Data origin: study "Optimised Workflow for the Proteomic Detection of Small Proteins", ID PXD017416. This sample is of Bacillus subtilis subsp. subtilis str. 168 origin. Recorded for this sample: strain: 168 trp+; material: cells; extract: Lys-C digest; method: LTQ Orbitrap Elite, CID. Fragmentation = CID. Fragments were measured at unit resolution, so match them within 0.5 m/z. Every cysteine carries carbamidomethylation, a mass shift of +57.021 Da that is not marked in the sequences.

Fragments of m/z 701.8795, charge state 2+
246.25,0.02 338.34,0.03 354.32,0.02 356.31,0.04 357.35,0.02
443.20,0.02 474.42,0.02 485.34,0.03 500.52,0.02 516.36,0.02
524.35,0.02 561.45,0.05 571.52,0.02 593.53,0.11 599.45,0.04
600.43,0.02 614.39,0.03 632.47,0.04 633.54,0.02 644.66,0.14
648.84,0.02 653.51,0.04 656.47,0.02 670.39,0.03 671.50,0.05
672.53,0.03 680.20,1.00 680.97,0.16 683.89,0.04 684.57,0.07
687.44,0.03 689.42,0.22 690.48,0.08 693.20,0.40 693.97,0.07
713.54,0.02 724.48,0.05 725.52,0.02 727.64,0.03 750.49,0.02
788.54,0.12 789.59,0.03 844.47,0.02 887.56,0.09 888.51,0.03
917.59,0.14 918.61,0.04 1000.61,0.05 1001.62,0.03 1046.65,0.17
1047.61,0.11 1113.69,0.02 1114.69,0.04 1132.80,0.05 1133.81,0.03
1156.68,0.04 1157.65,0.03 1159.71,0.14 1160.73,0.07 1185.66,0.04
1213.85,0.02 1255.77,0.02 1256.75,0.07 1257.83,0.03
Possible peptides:
1. [Carbamyl]-ARPGVEAYLNAAK [70%]
Annotation: 693.20 -> parent-H2O 2+, 593.53 -> b11 2+, 887.56 -> b8, 1256.75 -> b12, 724.48 -> b7, 1000.61 -> b9, 1132.80 -> y11, 1185.66 -> b11, 653.51 -> b6, 888.51 -> b8 M+1, 1257.83 -> b12 M+1, 1001.62 -> b9 M+1, 1133.81 -> y11 M+1, 516.36 -> y5, 524.35 -> b5, 725.52 -> b7 M+1